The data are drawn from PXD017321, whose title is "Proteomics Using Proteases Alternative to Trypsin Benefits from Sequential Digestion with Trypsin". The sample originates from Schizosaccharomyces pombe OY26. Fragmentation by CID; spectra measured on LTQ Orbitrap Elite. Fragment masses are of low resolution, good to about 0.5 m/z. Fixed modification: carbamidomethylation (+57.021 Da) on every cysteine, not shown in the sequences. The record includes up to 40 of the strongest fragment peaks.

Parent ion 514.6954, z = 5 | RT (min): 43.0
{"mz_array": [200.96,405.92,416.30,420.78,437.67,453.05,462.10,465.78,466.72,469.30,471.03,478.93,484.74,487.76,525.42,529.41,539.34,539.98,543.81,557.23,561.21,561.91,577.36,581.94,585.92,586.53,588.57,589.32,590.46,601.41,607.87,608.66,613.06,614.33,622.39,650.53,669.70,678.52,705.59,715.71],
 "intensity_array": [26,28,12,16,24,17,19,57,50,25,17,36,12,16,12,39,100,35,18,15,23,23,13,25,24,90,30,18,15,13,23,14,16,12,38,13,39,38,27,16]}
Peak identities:
y3 +KIR: 416.30
y5 +GK: 601.41
y9(2+): 465.78
y10(2+) +F: 539.34
y11(2+) +H: 607.87
b12(2+): 678.52
b11-H2O(2+): 613.06
Candidates: {"DIVKHNPHSITIHFGGSKGKKIR": 0.90}
PTMs: none | Formula: C115H189N37O30 | Error: +0.2 ppm | Intensity explained: 24% | Backbone bonds with an ion: 5 of 22 | Protein match: Fatty acid synthase subunit beta (fas1, Q9UUG0) | Precursor neutral mass: 2568.441 Da | Order not shown by the fragments: D1-I12, G15-K18, G19-K20, K21-R23